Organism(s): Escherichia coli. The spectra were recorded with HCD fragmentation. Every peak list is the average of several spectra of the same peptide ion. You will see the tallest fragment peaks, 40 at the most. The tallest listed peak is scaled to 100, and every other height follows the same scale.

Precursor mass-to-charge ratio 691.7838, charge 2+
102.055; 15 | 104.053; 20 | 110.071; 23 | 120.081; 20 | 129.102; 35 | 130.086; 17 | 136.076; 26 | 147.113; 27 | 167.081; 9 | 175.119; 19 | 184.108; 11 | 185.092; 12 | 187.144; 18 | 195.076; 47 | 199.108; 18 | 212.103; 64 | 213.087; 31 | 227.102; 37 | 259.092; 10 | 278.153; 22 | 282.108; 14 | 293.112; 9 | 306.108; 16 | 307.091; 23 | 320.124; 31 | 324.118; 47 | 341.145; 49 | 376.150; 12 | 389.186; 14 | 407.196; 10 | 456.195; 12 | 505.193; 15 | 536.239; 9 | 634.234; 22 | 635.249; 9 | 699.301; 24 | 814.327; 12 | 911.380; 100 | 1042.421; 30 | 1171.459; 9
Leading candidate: NPEMPDYEEMK
Certainty: secure
PTMs: none | Elemental formula: C58H87N13O22S2 | Calculated monoisotopic mass: 1381.5530 Da | Intensity explained: 82% | Backbone bonds with an ion: 9 of 10
Peak labels: {"147.11": "y1+", "278.15": "y2+", "407.20": "y3+", "536.24": "y4+", "699.30": "y5+", "814.33": "y6+", "911.38": "y7+", "456.20": "y7++", "1042.42": "y8+", "1171.46": "y9+", "212.10": "b2+", "341.15": "b3+", "129.10": "y1-H2O+", "130.09": "y1-NH3+", "389.19": "y3-H2O+", "195.08": "b2-NH3+", "324.12": "b3-NH3+", "184.11": "a2+", "185.09": "internal PD-CO", "199.11": "internal PE-CO", "213.09": "internal PD", "227.10": "internal PE", "259.09": "internal EE", "293.11": "internal YE", "376.15": "internal PDY", "505.19": "internal PDYE", "634.23": "internal PDYEE", "102.06": "immonium E", "104.05": "immonium M", "136.08": "immonium Y", "635.25": "internal PDYEE iso1"}